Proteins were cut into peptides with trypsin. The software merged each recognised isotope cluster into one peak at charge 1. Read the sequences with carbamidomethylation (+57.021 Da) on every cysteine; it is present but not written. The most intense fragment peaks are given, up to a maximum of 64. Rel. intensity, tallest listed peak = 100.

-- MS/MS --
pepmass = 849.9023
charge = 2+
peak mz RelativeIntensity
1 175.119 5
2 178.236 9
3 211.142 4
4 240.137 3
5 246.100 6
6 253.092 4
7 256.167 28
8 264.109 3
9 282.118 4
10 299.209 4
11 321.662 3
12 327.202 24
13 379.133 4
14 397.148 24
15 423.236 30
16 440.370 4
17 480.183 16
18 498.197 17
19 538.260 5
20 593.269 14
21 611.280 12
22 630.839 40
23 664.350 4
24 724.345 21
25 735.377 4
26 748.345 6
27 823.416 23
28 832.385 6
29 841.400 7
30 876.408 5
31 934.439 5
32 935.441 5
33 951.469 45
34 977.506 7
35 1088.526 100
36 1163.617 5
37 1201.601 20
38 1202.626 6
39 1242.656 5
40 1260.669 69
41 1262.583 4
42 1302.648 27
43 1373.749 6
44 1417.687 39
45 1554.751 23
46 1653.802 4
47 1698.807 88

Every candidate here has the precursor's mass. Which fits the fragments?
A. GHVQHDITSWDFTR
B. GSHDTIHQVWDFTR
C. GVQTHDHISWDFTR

Selected: B, GSHDTIHQVWDFTR. Compare the matched b and y ions: 4 for A, 17 for B and 4 for C.

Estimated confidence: 0.99
Assignments:
175.119  y1
253.092  int. HD
264.109  b3-18
282.118  b3
379.133  b4-18
397.148  b4
423.236  y3
480.183  b5-18
498.197  b5
538.260  y4
593.269  b6-18
611.280  b6
724.345  y5
748.345  b7
823.416  y6
841.400  prec-17^2
876.408  b8
934.439  y7-17
935.441  y7-17 M+1
951.469  y7
1088.526  y8
1201.601  y9
1302.648  y10
1417.687  y11
1554.751  y12
1698.807  prec